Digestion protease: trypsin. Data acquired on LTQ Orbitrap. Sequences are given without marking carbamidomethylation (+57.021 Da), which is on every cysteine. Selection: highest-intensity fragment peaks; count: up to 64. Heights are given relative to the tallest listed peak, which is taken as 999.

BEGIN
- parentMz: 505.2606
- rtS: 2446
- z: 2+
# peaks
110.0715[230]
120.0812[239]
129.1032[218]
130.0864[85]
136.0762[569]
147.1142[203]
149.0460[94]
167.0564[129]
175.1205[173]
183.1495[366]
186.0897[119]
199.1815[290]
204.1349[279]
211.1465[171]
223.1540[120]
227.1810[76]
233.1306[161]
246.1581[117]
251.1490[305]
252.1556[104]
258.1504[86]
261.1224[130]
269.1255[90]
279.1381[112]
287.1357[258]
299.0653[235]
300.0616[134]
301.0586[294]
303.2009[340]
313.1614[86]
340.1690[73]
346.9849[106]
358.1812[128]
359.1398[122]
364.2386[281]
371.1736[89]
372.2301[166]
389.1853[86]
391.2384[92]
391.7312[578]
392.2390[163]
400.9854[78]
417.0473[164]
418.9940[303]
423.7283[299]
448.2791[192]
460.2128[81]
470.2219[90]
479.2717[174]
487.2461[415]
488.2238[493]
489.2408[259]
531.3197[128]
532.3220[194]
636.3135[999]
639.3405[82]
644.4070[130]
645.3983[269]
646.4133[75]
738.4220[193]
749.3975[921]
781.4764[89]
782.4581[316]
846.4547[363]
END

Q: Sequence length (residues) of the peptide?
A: Number of residues: 8.

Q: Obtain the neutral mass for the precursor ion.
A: 1008.507 Da, found by subtracting 1.00728 from the m/z and multiplying the difference by 2.

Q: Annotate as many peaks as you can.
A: {"120.08": "imm. F", "136.08": "imm. Y", "175.12": "y1", "233.13": "a2", "246.16": "y2", "261.12": "b2", "423.73": "y7++", "489.24": "y4", "636.31": "y5", "749.40": "y6", "846.45": "y7"}

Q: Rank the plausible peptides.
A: YPLFNEAR
P(correct): 99%
Competing matches: n/a

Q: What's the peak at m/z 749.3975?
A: The m/z 749.3975 peak is y6, meaning the last 6 residues (LFNEAR), charge 1+.